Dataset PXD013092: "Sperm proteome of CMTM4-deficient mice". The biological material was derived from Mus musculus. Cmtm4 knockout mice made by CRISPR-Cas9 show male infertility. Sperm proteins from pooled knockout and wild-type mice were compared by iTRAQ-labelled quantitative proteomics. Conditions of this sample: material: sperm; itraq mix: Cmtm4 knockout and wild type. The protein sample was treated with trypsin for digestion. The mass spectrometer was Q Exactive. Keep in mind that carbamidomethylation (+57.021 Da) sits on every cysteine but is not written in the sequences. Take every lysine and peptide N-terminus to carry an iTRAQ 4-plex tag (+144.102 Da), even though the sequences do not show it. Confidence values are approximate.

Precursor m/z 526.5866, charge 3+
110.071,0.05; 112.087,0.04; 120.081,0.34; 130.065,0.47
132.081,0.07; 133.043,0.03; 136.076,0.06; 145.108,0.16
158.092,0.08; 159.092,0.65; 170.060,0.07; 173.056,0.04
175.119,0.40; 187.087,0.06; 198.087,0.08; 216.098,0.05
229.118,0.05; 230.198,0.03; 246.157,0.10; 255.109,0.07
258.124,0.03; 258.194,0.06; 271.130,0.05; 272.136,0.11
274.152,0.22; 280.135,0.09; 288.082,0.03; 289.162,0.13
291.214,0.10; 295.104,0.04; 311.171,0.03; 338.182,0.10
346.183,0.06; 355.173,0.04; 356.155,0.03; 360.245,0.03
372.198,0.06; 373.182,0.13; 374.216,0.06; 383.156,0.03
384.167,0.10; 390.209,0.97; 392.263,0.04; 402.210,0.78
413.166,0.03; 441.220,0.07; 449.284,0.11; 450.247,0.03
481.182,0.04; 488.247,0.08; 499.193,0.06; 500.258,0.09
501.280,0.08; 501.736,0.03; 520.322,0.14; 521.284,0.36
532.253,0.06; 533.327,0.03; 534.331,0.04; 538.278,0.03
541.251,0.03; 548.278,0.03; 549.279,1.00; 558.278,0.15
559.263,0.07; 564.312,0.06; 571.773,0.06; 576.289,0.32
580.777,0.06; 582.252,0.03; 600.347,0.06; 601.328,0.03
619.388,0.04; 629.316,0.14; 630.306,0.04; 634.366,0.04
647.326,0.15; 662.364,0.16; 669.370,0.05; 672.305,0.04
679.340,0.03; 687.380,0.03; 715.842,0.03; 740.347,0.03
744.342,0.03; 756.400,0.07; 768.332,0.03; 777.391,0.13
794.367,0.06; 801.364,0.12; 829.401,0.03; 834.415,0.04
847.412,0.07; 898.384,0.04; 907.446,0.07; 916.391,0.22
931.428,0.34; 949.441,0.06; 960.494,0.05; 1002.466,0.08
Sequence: EQFLDGD[-18.0106]AWTNR (0.90)
Mods: dehydration on D7; Formula: C67[13C]3H100N19[15N]O22; Bonds covered: 11 of 11; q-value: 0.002; Source protein: Calreticulin (Calr, P14211); Position in protein: 25-36; Observed mass: 1576.738 Da; Order not fixed by the main ion series: none
Peak labels: 112.09 (immonium R-NH3); 120.08 (immonium F); 145.11 (intact tag); 158.09 (y1-NH3+); 159.09 (immonium W); 173.06 (internal DG); 175.12 (y1+); 198.09 (internal TN-H2O); 216.10 (internal TN); 229.12 (internal LD); 246.16 (a1+); 258.12 (internal AW); 272.14 (y2-NH3+); 274.15 (b1+); 280.14 (y4-NH3++); 289.16 (y2+); 372.20 (y3-H2O+); 373.18 (y3-NH3+); 374.22 (a2+); 383.16 (internal LDGD[-18.0106]); 390.21 (y3+); 402.21 (b2+); 521.28 (a3+); 532.25 (b3-NH3+); 549.28 (b3+); 558.28 (y4-H2O+); 559.26 (y4-NH3+); 576.29 (y4+); 629.32 (y5-H2O+); 630.31 (y5-NH3+); 634.37 (a4+); 647.33 (y5+); 662.36 (b4+); 744.34 (y6+); 777.39 (b5+); 801.36 (y7+); 834.42 (b6+); 898.38 (y8-H2O+); 916.39 (y8+); 931.43 (b7+); 1002.47 (b8+)